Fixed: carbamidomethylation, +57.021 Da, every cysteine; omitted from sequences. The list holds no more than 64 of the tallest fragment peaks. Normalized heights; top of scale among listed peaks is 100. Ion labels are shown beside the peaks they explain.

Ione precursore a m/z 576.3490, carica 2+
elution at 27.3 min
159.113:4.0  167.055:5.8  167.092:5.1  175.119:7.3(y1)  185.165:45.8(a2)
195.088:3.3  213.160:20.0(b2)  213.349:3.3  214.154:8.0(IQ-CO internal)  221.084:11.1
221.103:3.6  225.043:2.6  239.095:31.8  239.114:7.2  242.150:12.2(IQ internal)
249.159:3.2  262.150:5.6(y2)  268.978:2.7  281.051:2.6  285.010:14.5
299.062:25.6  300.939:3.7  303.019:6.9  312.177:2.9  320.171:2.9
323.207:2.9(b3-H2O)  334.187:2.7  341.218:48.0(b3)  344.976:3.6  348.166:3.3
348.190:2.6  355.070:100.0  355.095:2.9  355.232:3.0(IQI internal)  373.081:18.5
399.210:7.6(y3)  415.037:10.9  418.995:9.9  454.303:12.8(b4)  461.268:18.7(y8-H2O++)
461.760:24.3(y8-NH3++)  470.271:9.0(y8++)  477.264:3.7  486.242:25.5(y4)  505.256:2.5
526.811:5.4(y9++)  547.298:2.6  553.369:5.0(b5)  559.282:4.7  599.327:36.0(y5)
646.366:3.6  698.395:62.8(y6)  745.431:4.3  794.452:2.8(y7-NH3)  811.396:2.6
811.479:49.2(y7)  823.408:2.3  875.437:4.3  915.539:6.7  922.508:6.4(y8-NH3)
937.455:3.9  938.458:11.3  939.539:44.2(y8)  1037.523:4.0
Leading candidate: VIQIVLSHSR
Reliability: 99%
Alternative assignments: none
Formula: C51H90N16O14
Monoisotopic mass: 1150.6822 Da
Mass error: +1.0 ppm
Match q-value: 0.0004
Precursor neutral mass: 1150.683 Da

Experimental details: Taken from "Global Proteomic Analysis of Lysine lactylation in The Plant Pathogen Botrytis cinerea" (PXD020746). Proteome-wide survey of lysine lactylation in the necrotrophic plant pathogen Botrytis cinerea. Mycelial proteins from a pooled set of cultures were digested, lactylated peptides were enriched with a pan anti-lactyllysine antibody and identified by LC-MS/MS; there is no comparison between conditions. Conditions of this sample: organism: Botrytis cinerea; strain: B05.10; material: mycelium; genotype: wild type; medium: YEPD; extract: anti-lactyllysine enriched tryptic peptides. Digested with trypsin. MS instrument: Q Exactive HF | fragmentation: HCD.